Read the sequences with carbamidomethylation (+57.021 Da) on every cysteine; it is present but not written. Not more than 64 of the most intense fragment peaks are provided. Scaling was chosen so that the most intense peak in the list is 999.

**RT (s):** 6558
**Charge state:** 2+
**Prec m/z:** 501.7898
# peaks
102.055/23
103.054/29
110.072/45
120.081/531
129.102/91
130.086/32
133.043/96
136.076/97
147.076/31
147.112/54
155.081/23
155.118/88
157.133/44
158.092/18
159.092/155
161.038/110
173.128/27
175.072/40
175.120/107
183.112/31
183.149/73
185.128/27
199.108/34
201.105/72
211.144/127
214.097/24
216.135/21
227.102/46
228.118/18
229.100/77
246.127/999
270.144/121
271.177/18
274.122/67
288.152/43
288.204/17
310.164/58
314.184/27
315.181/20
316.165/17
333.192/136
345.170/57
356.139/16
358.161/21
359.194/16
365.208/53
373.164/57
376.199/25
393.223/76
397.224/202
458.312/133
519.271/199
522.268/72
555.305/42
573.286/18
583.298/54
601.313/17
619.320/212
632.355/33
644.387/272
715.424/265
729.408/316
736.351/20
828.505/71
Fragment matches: 147.076 [a2], 158.092 [y1-NH3], 159.092 [imm. W], 175.072 [b2], 175.120 [y1], 270.144 [b3-H2O], 271.177 [y2-NH3], 288.152 [b3], 288.204 [y2], 314.184 [y5-NH3^2], 359.194 [b4], 458.312 [y4], 644.387 [y5], 715.424 [y6], 828.505 [y7]
Peptide: SSLAWGLLR
How sure: high, 99%
Molecular formula: C46H75N13O12; Precursor error: -0.8 ppm; Bonds covered: 6 of 8; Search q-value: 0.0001; From protein: ATP-binding cassette sub-family C member 6 (Abcc6, Q9R1S7); Taxon: Mus musculus
Likely co-fragmented peptide: SKIEDYFPEFAR, charge 3, m/z 501.25; its peaks: 216.135 [b2], 393.223 [y3], 522.268 [y4], 573.286 [b5], 619.320 [y5], 736.351 [b6]

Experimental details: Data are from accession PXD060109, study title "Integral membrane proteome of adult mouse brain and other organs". The specimen is from Mus musculus. Experimental condition: genotype: wild type; material: kidney; extract: integral membrane fraction (carbonate-extracted); time: adult. Protein digestion was performed with trypsin.